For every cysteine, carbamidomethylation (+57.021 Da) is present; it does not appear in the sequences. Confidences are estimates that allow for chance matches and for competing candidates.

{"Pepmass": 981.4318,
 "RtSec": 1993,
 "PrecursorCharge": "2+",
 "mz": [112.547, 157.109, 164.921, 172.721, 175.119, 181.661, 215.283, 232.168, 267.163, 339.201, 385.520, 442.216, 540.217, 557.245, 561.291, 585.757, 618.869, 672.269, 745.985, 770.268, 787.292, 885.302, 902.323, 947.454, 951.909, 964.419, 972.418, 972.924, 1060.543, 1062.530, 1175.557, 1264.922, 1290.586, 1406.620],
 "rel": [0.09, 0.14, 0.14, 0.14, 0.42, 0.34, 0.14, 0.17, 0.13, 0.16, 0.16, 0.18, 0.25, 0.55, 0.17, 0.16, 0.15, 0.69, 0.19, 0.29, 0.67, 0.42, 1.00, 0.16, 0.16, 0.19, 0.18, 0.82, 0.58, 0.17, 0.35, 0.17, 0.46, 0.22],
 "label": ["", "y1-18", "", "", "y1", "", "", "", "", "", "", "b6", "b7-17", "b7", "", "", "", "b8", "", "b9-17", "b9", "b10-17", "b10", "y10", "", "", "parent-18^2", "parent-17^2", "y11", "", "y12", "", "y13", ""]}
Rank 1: RGGGGGDDDDIAGSTAAGQER - very likely, 90%
Molecular formula: C74H120N28O35
Cleavages seen: 7 of 20
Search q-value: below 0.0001
Protein: Prokaryotic ubiquitin-like protein Pup (pup, P9WHN5)
Observed mass: 1960.849 Da
Order not shown by the fragments: R1-G6, A12-E20

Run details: The material is from Mycobacterium tuberculosis H37Rv. Proteins were digested with trypsin. Tandem mass spectra were obtained on Orbitrap Eclipse.